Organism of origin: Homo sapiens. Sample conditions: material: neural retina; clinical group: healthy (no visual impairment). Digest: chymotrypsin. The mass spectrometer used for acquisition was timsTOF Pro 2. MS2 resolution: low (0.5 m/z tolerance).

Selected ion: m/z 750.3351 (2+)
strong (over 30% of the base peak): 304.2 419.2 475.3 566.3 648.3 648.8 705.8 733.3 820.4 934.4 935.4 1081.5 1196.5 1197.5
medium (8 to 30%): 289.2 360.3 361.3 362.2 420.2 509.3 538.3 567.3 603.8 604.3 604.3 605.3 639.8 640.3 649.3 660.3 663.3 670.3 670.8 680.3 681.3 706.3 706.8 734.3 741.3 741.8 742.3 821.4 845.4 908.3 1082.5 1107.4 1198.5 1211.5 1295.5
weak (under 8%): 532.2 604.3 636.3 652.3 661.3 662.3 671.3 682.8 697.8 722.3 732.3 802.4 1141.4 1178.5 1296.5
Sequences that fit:
- GFVDFNSEEDAKAA [0.99]
Calculated mass: 1498.6576 Da | Matched intensity: 72% | Backbone bonds with an ion: 12 of 13 | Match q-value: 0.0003 | From protein: Nucleolin (NCL, P19338) | Measured neutral mass: 1498.656 Da | Residues the ladder does not order: G1-F2
Fragment assignments: 289.2 -> y3 +KAA, 360.3 -> y4 +A, 475.3 -> y5 +D, 604.3 -> y6 +E, 733.3 -> y7 +E, 820.4 -> y8 +S, 934.4 -> y9 +N, 1081.5 -> y10 +F, 1196.5 -> y11 +D, 1295.5 -> y12 +V, 648.3 -> y12²⁺, 304.2 -> b3 +GFV, 419.2 -> b4 +D, 566.3 -> b5 +F, 680.3 -> b6 +N, 1211.5 -> b11, 670.3 -> b12²⁺ +K, 705.8 -> b13²⁺ +A, 802.4 -> y8-H2O, 532.2 -> y10-H2O²⁺, 1178.5 -> y11-H2O, 663.3 -> b6-NH3, 538.3 -> a5, 652.3 -> a6, 741.3 -> precursor-H2O²⁺, 567.3 -> b5 13C, 734.3 -> y7 13C, 821.4 -> y8 13C, 935.4 -> y9 13C, 1082.5 -> y10 13C, 1197.5 -> y11 13C, 1296.5 -> y12 13C